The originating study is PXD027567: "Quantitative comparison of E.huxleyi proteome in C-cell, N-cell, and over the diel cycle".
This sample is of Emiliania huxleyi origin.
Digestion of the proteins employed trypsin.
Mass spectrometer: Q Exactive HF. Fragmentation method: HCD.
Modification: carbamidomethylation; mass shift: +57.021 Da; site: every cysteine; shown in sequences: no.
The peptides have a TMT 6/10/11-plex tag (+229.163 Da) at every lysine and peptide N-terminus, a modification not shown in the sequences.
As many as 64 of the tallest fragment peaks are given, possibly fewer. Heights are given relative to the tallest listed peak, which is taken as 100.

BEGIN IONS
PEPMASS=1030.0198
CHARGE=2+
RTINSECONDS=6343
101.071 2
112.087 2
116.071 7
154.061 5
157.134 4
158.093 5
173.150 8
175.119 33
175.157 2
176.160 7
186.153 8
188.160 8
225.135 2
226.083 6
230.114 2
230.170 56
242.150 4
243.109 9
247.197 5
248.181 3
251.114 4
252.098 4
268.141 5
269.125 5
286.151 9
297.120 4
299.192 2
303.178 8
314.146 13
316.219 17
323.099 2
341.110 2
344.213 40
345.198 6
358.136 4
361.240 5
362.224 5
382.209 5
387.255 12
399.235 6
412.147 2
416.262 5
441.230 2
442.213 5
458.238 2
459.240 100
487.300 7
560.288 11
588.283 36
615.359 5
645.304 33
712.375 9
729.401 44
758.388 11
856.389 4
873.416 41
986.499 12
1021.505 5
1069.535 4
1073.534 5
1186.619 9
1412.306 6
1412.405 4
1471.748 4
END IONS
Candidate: NDEGIDLTQDNQALQR
Reliability: 99%
Close rivals: none
Elemental formula: C81[13C]4H140N25[15N]O33; Monoisotopic mass: 2058.0181 Da; Intensity explained: 80%; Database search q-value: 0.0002; Source protein: Chaperone protein dnaK (dnaK, Q4G366); Protein positions: 240-255; Precursor neutral mass: 2058.025 Da
Fragment assignments: 101.071 [imm Q] | 112.087 [imm R-NH3] | 158.093 [y1-NH3] | 175.119 [y1] | 230.114 [internal TQ] | 230.170 [tag ion] | 242.150 [internal LQ] | 243.109 [internal NQ] | 286.151 [y2-NH3] | 303.178 [y2] | 314.146 [internal NQA] | 316.219 [a1] | 344.213 [b1] | 358.136 [internal QDN] | 399.235 [y3-NH3] | 416.262 [y3] | 441.230 [b2-H2O] | 442.213 [b2-NH3] | 459.240 [b2] | 487.300 [y4] | 560.288 [a3] | 588.283 [b3] | 615.359 [y5] | 645.304 [b4] | 712.375 [y6-NH3] | 729.401 [y6] | 758.388 [b5] | 856.389 [b6-NH3] | 873.416 [b6] | 986.499 [b7] | 1021.505 [p-NH3 2+] | 1069.535 [b8-H2O] | 1073.534 [y9] | 1186.619 [y10] | 1471.748 [y13]